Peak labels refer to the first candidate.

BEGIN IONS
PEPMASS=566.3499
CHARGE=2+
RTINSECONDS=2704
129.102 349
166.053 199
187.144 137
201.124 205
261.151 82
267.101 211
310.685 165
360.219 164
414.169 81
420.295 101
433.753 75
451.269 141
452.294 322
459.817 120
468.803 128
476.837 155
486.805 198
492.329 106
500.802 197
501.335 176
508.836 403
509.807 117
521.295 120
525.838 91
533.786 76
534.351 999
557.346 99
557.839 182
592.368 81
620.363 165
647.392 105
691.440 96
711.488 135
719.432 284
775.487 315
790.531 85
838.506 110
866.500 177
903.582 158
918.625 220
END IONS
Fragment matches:
- y5, 647.392
- y6, 775.487
- y7, 903.582
- y7(2+), 452.294
- y8(2+), 508.836
- b7(2+), 451.269
- b8(2+), 500.802
- y6-64, 711.488
- y7-64(2+), 420.295
- y8-64(2+), 476.837
- a2, 201.124
- parent-64(2+), 534.351
- parent-18(2+), 557.346
- parent-17(2+), 557.839
Assignment: DLKKRIM(+15.99)VL
Posterior probability: 0.99
Modifications: oxidation on M7 | Formula: C50H94N14O13S | Bonds covered: 6 of 8 | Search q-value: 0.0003 | Protein: Syntaxin-binding protein 4 (STXBP4, Q6ZWJ1) | Taxon: Homo sapiens

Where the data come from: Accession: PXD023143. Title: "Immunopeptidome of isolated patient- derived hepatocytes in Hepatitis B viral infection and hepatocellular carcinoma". The biological source of the sample is Homo sapiens. HLA-I immunoprecipitation from isolated hepatocytes; peptides eluted with 0.15% TFA, 10 kDa filtered, C18/HLB desalted; nanoLC (50 cm C18, 2 h gradient) on Orbitrap Fusion Lumos, positive mode, DDA with HCD fragmentation. Conditions of this sample: extract: HLA-I bound peptides (immunoprecipitation). The peptides were analyzed without enzymatic digestion. Instrument used: Orbitrap Fusion Lumos. Fragmentation used: HCD.